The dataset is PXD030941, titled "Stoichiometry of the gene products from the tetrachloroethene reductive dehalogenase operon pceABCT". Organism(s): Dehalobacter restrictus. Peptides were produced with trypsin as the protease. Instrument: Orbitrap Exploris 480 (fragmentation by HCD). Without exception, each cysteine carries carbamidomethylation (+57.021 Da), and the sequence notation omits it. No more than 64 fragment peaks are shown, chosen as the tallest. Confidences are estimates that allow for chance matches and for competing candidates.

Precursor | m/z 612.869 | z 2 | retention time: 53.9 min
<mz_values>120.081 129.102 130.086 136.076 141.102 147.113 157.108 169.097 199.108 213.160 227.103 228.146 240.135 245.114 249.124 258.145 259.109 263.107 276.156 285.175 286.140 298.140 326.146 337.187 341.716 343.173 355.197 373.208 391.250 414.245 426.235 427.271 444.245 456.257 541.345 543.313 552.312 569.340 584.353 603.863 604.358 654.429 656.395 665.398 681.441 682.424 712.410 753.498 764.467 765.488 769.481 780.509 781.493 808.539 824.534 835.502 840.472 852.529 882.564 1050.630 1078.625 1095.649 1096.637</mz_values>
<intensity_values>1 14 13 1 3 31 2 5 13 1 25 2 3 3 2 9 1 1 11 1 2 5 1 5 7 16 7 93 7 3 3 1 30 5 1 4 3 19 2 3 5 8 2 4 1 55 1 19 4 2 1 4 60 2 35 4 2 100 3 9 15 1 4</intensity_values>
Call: RADILLVAPEK
Assignment confidence: 99%
PTMs: none | Calculated monoisotopic mass: 1223.7238 Da | Bond coverage: 9 of 10 | Protein match: Valine--tRNA ligase (valS, A0A857DKL6) | Protein positions: 758-768 | Taxon: Dehalobacter restrictus | Residues the ladder does not order: R1-A2
Explained peaks: y1 = 147.113, y2 = 276.156, y3 = 373.208, y4 = 444.245, y5 = 543.313, y6 = 656.395, y7 = 769.481, y8 = 882.564, b2 = 228.146, b3 = 343.173, b4 = 456.257, b5 = 569.340, b5(2+) = 285.175, b6 = 682.424, b6(2+) = 341.716, b7 = 781.493, b7(2+) = 391.250, b8 = 852.529, b10 = 1078.625, y1-H2O = 129.102, y1-NH3 = 130.086, y2-H2O = 258.145, y3-H2O = 355.197, y4-H2O = 426.235, b3-NH3 = 326.146, b5-NH3 = 552.312, b6-NH3 = 665.398, b7-NH3 = 764.467, b8-NH3 = 835.502, a5 = 541.345, a6 = 654.429, a7 = 753.498, a8 = 824.534, a10 = 1050.630, precursor-H2O(2+) = 603.863, precursor-NH3(2+) = 604.358, internal AP-CO = 141.102, internal AP = 169.097, internal PE-CO = 199.108, internal LV = 213.160, internal PE = 227.103, internal APE = 298.140